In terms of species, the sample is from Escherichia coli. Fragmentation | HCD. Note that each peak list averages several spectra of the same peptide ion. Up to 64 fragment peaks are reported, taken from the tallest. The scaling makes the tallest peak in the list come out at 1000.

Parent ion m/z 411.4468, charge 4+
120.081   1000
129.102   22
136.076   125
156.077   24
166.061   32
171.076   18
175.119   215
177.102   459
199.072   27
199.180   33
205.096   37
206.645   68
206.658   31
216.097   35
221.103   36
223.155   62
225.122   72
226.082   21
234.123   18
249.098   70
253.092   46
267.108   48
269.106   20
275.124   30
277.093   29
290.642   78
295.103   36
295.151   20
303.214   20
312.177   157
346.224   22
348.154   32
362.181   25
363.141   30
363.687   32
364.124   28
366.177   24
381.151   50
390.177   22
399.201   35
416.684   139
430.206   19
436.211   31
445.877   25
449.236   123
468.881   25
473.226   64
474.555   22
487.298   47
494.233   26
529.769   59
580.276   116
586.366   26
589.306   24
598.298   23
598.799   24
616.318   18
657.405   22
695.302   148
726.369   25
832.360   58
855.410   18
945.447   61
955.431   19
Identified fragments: 175.119 y1; 312.177 y2; 449.236 y3; 225.122 y3++; 580.276 y4; 290.642 y4++; 695.302 y5; 348.154 y5++; 832.360 y6; 416.684 y6++; 945.447 y7; 473.226 y7++; 529.769 y8++; 598.298 y9++; 399.201 y9+++; 205.096 b2; 295.151 y2-NH3; 177.102 a2; 249.098 internal EH-H2O; 253.092 internal HD; 267.108 internal EH; 269.106 internal MH; 275.124 internal HH; 363.141 internal NEH-H2O; 366.177 internal LHD; 381.151 internal NEH; 494.233 internal NEHL; 120.081 immonium F; 598.799 y9++ isotope
Proposed peptide: GFNEHLLHDMHHR
Confidence: confident
Other contenders: n/a
Mods: none
Monoisotopic mass: 1641.7583 Da
Bonds covered: 10 of 12
Protein's organism: Escherichia coli
Order not fixed by the main ion series: G1-F2, N3-E4